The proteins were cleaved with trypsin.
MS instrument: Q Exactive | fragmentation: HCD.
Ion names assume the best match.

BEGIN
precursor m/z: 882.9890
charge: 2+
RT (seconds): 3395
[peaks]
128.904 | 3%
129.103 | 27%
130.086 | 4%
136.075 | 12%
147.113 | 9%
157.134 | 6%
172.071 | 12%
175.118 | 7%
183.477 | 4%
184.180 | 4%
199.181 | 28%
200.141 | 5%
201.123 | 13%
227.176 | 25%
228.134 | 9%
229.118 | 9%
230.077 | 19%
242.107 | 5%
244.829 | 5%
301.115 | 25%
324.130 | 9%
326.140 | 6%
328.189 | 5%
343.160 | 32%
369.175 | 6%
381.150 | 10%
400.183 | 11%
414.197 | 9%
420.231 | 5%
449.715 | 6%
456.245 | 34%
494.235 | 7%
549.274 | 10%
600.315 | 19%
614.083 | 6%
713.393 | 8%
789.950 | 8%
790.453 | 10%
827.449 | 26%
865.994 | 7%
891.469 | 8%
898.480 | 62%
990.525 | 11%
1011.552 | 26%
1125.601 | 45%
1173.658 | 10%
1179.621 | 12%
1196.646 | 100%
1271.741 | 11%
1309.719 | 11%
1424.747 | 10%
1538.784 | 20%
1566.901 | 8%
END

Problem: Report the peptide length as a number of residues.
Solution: It has 15 residues.

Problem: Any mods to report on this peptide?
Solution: No, there is none to report.

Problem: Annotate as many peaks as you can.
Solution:
- 1196.65: y10
- 898.48: y7
- 1125.60: y9
- 456.25: b4
- 343.16: int IND
- 199.18: a2
- 827.45: y6
- 1011.55: y8
- 227.18: b2
- 1538.78: y13
- 600.32: y4
- 230.08: int ND
- 201.12: int DI-CO
- 136.08: Imm-Y
- 1179.62: y10-NH3
- 1309.72: y11
- 1424.75: y12
- 229.12: int DI
- 414.20: int NDIA
- 228.13: int IN
- 713.39: y5
- 175.12: y1
- 420.23: y3-NH3

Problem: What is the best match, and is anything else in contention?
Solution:
#1 LINDIANLANIYYVR (confidence 99%)

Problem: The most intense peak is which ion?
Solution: The peak at m/z 1196.646 belongs to y10, i.e. the last 10 residues (ANLANIYYVR), charge 1+.

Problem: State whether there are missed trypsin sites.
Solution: Count: 0.

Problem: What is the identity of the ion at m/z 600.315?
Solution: m/z 600.315 = y4; the last 4 residues (YYVR), charge 1+.